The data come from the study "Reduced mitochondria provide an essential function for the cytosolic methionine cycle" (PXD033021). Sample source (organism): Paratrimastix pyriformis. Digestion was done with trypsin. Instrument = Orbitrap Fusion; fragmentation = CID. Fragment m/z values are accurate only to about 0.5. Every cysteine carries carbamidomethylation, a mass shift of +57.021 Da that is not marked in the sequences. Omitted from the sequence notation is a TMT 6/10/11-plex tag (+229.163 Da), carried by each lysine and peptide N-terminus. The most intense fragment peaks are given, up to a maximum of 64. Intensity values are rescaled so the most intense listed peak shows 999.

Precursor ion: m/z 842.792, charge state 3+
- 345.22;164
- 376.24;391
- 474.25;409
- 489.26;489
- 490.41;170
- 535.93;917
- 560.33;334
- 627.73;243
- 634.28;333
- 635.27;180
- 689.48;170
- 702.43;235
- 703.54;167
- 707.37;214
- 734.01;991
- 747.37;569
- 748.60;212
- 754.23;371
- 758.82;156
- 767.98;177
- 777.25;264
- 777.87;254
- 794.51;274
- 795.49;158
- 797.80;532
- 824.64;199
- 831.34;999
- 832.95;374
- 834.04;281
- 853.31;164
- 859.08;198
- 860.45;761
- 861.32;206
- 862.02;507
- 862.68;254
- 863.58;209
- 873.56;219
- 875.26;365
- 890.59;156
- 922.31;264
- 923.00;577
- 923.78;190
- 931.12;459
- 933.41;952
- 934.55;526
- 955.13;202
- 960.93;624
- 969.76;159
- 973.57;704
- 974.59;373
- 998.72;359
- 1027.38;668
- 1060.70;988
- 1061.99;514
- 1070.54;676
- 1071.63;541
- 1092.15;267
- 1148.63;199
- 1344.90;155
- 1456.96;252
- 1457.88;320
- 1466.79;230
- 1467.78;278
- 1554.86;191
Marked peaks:
- 345.22: y3
- 474.25: y4
- 535.93: y9^2
- 627.73: y11^2
- 634.28: b3
- 635.27: b3 M+1
- 702.43: y6
- 734.01: y13^2
- 747.37: b4
- 777.25: y14^2
- 797.80: b12^2
- 832.95: b13^2
- 860.45: b5
- 861.32: b5 M+1
- 890.59: y16^2
- 933.41: y8
- 934.55: y8 M+1
- 969.76: b15^2
- 973.57: b6
- 974.59: b6 M+1
- 1027.38: b16^2
- 1060.70: b7
- 1070.54: y9
- 1071.63: y9 M+1
- 1456.96: b11
- 1466.79: y13
Likeliest peptide: YIQLLISPDAIHACLDEIGR
Match probability: 99%
Modifications: only the fixed ones | Explained intensity: 52% | Cleavages seen: 13 of 19 | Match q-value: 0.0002 | From protein: V-type proton ATPase subunit a (PAPYR_10425, A0ABQ8U8U1) | Location: 20-39 | Species: Paratrimastix pyriformis | Observed mass: 2525.354 Da | Stretches of unproven order: Y1-Q3, P8-D9, A10-I11, I18-R20